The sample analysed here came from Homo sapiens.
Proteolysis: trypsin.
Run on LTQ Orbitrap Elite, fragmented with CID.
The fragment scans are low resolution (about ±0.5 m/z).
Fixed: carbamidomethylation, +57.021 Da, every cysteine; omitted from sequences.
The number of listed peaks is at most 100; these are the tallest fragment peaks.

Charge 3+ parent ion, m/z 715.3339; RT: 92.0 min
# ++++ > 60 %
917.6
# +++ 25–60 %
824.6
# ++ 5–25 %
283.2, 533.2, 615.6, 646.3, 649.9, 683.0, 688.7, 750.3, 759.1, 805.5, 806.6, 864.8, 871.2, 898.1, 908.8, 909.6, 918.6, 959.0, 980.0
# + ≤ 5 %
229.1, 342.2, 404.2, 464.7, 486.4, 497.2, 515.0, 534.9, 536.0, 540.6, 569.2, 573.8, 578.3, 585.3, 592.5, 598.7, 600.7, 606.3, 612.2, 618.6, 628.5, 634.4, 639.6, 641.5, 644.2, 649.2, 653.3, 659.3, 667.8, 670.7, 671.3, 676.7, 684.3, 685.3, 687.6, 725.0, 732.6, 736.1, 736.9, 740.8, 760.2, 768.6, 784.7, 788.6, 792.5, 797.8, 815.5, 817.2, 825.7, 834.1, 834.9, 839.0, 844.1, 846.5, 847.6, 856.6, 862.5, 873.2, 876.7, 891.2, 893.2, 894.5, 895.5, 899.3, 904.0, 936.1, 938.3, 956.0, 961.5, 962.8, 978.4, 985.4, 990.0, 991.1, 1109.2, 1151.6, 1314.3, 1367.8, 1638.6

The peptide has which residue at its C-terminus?
Arginine (R).

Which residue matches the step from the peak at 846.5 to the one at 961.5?
Gap of 115.0 observed, consistent with residue mass 115.0 for aspartate (D).

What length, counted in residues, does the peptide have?
Residues: 17.

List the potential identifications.
* YFWMNGDRIDSLLENDR (99%)

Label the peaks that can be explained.
283.2 = a2, 404.2 = y3, 497.2 = b3, 533.2 = y4, 646.3 = y5, 649.9 = b10^2, 759.1 = y13^2 or y6, 806.6 = b13^2, 824.6 = y14^2, 846.5 = y7, 871.2 = b14^2, 908.8 = y15-H2O^2 or y15-NH3^2, 917.6 = y15^2, 961.5 = y8, 985.4 = b16^2, 991.1 = y16^2

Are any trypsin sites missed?
1 missed: after R8.

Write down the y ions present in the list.
y3, y4, y5, y7, y8, y14, y15 and y16.